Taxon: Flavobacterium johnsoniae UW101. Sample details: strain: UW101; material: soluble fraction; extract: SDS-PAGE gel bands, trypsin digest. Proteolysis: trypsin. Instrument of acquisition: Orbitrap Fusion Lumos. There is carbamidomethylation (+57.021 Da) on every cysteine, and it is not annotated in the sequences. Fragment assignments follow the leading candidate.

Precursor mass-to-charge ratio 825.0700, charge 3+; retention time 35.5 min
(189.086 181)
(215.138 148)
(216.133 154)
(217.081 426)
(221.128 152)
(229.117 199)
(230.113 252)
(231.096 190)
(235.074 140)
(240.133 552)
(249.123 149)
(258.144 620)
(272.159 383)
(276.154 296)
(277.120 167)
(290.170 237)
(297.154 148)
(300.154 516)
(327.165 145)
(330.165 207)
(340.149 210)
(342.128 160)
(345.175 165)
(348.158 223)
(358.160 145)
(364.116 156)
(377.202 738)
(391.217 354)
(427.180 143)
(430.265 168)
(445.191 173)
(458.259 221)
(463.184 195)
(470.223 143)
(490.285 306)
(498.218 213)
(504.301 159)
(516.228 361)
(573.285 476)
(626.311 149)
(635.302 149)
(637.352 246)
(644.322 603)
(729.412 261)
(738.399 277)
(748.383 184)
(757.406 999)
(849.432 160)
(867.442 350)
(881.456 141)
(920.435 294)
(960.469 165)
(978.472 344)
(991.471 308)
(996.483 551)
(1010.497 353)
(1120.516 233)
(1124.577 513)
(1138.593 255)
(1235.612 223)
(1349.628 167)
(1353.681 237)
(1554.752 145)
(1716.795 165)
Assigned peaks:
ion	m/z
y2	276.154
y3	377.202
y4	490.285
y5	637.352
y6	738.399
y7	867.442
y8	996.483
y9	1124.577
y11	1353.681
y14	1716.795
b2	216.133
b3	345.175
b4	458.259
b5	573.285
b6	644.322
b7	757.406
b8	920.435
b9	991.471
b10	1120.516
b12	1349.628
y2-H2O	258.144
y7-H2O	849.432
y8-H2O	978.472
y10-NH3	1235.612
b3-H2O	327.165
b6-H2O	626.311
a4	430.265
a7	729.412
internal SE-CO	189.086
internal LT	215.138
internal SE	217.081
internal TF-CO	221.128
internal LD	229.117
internal TQ	230.113
internal ET	231.096
internal M[Dioxidation]A	235.074
internal TF	249.123
internal IM[Dioxidation]	277.120
internal LDA	300.154
internal SEL	330.165
internal ELD-H2O	340.149
internal AIM[Dioxidation]	348.158
internal ELD	358.160
internal M[Dioxidation]AE	364.116
internal SELD	445.191
internal DAIM[Dioxidation]	463.184
Call: KSELDAIM[Dioxidation]AETQKEETFLTEK (prob. 90%)
Modified residues: dioxidation on M8
Chemical formula: C105H173N25O41S
Calculated monoisotopic mass: 2472.1942 Da
Precursor mass error: -2.4 ppm
Bond coverage: 17 of 20
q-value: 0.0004
From protein: C4-type zinc ribbon domain-containing protein (Fjoh_0234, A5FNF0)
Protein positions: 151-171